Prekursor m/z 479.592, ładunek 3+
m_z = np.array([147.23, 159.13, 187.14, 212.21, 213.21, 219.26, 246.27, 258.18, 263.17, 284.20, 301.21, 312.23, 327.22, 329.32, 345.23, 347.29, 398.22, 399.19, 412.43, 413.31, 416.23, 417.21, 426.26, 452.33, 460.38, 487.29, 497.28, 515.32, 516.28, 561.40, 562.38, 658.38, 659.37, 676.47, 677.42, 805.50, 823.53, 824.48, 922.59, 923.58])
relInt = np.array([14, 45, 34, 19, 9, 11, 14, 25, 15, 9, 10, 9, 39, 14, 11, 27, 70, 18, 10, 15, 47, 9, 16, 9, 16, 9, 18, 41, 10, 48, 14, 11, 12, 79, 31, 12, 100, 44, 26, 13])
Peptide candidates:
* DAASAVVFDTLTVK | 99%
Mods: none
Molecular formula: C64H105N15O22
Calculated mass: 1435.7559 Da
Protein: SLH domain-containing protein (Ccel_3398, B8I1Q1)
Position in protein: 180-193
Observed mass: 1435.754 Da
Stretches of unproven order: D1-A2
Ions assigned: y1 at 147.23 | a2 at 159.13 | b2 at 187.14 | y2 at 246.27 | b3 at 258.18 | b4-H2O at 327.22 | y3-H2O at 329.32 | b4 at 345.23 | y3 at 347.29 | b5-H2O at 398.22 | b5-H2O+i at 399.19 | y7²⁺ at 412.43 | b5 at 416.23 | b5+i at 417.21 | y4 at 460.38 | a6 at 487.29 | b6-H2O at 497.28 | b6 at 515.32 | b6+i at 516.28 | y5 at 561.40 | y5+i at 562.38 | y6-H2O at 658.38 | y6 at 676.47 | y6+i at 677.42 | y7-H2O at 805.50 | y7 at 823.53 | y7+i at 824.48 | y8 at 922.59 | y8+i at 923.58

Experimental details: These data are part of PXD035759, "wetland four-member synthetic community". The sample: organism: Ruminiclostridium cellulolyticum + Desulfovibrio vulgaris + Methanospirillum hungatei + Methanosaeta concilii; strain: H10 + Hildenborough + JF-1 + GP6; material: cells (quad-culture cell pellet); medium: modified VM medium with 10 g/L cellulose. The digest was prepared with trypsin. The instrument in this experiment was LTQ Orbitrap Elite; ions were fragmented by HCD. MS2 resolution: low (0.5 m/z tolerance).